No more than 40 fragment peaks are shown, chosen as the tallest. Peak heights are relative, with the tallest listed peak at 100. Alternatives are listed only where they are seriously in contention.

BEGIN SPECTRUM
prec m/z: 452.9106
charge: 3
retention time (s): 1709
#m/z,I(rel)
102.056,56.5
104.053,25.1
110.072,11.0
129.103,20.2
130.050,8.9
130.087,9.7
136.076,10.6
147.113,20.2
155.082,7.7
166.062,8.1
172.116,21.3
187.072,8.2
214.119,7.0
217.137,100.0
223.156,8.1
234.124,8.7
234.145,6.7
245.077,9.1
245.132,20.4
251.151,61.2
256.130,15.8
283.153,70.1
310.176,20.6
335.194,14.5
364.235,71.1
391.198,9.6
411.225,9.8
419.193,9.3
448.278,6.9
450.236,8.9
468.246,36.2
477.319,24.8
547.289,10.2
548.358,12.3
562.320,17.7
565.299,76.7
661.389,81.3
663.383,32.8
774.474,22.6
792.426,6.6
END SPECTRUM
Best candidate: LHLIADEPGTYK
ID confidence: 0.99
Not ruled out: none
Molecular formula: C62H97N15O19 | Precursor error: +1.1 ppm | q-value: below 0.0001 | Species: Photorhabdus laumondii | Stretches of unproven order: L1-H2
Peaks accounted for:
m/z 147.113: y1
m/z 310.176: y2
m/z 411.225: y3
m/z 468.246: y4
m/z 565.299: y5
m/z 283.153: y5(2+)
m/z 251.151: b2
m/z 364.235: b3
m/z 477.319: b4
m/z 548.358: b5
m/z 663.383: b6
m/z 792.426: b7
m/z 129.103: y1-H2O
m/z 130.087: y1-NH3
m/z 450.236: y4-H2O
m/z 547.289: y5-H2O
m/z 223.156: a2
m/z 155.082: int(PG)
m/z 187.072: int(AD)
m/z 245.077: int(DE)
m/z 256.130: int(PGT)
m/z 419.193: int(PGTY)
m/z 102.056: imm(E)
m/z 110.072: imm(H)
m/z 136.076: imm(Y)
Probably mixed in: MIVNITSK, charge 2, m/z 453.26; its peaks: y2 234.145, b2 245.132, y3 335.194, y4 448.278, y5 562.320, y6 661.389, y7 774.474

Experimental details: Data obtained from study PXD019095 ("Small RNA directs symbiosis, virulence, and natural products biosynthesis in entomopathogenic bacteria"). The sample material stems from Photorhabdus laumondii. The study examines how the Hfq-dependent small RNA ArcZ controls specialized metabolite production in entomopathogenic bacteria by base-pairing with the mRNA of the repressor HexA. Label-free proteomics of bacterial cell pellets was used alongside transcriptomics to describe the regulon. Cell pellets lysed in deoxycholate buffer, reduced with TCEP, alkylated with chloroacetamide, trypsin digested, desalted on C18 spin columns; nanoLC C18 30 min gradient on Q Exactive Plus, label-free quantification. Proteolysis: trypsin.